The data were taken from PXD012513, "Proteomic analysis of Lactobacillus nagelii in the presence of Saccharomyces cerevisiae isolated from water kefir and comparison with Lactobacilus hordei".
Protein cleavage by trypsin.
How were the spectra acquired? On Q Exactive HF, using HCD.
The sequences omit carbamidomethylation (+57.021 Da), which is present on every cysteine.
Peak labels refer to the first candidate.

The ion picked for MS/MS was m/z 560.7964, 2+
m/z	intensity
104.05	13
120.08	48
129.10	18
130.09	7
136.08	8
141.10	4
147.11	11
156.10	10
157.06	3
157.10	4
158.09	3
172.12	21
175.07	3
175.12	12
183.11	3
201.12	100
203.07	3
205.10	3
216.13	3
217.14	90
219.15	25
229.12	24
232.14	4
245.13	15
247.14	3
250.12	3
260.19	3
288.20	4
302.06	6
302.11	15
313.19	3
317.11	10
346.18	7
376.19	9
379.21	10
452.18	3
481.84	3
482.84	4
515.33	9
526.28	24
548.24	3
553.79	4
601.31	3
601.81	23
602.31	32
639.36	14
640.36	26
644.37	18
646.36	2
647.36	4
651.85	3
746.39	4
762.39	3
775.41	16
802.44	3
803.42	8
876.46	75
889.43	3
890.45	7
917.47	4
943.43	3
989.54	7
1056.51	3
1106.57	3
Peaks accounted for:
175.12  y1 +R
288.20  y2 +I
515.33  y4 +NI
644.37  y5 +E
775.41  y6 +M
876.46  y7 +T
989.54  y8 +I
245.13  b2 +MI
346.18  b3 +T
158.09  y1-NH3
379.21  y6-H2O^2+
217.14  a2
104.05  imm. M
Suggested sequence: MITMENIIR
Confidence in the match: 99%
Calculated monoisotopic mass: 1119.5780 Da | Intensity explained: 34% | Backbone bonds with an ion: 7 of 8 | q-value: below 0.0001 | Source protein: Peptide deformylase (def, A0A3Q8CYS6) | Position in protein: 1-9 | Taxon: Liquorilactobacillus hordei | Neutral mass: 1119.578 Da | Order taken from the database: N6-I7